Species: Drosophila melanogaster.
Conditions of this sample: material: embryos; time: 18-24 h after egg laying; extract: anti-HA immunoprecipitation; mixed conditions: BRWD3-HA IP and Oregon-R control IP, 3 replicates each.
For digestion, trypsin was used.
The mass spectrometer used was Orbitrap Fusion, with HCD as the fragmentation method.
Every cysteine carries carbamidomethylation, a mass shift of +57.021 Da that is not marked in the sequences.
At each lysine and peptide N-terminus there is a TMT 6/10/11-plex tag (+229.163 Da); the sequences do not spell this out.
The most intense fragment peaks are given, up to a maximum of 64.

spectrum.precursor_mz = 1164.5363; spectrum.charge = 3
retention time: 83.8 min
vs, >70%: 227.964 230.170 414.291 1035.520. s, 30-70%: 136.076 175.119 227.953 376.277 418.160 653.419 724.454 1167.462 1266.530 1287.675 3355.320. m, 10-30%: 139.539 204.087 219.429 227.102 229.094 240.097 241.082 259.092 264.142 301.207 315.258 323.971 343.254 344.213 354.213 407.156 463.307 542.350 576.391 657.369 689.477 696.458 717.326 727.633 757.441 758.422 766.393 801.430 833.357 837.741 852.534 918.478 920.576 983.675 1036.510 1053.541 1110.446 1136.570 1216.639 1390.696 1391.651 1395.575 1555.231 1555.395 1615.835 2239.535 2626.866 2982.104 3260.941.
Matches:
1. NEEDYDDGVEEELAEQDDTDVYILSK (90%)
Elemental formula: C143[13C]8H229N31[15N]2O61
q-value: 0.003
Source protein: FI07923p (Karybeta3, Q9VN44)
Residues: 817-842
Taxon: Drosophila melanogaster
Measured neutral mass: 3490.587 Da
Ions assigned: 376.277 -> y1; 463.307 -> y2; 576.391 -> y3; 689.477 -> y4; 852.534 -> y5; 344.213 -> b1; 717.326 -> b4; 1110.446 -> b7; 1167.462 -> b8; 1266.530 -> b9; 1395.575 -> b10; 136.076 -> imm. Y; 230.170 -> whole tag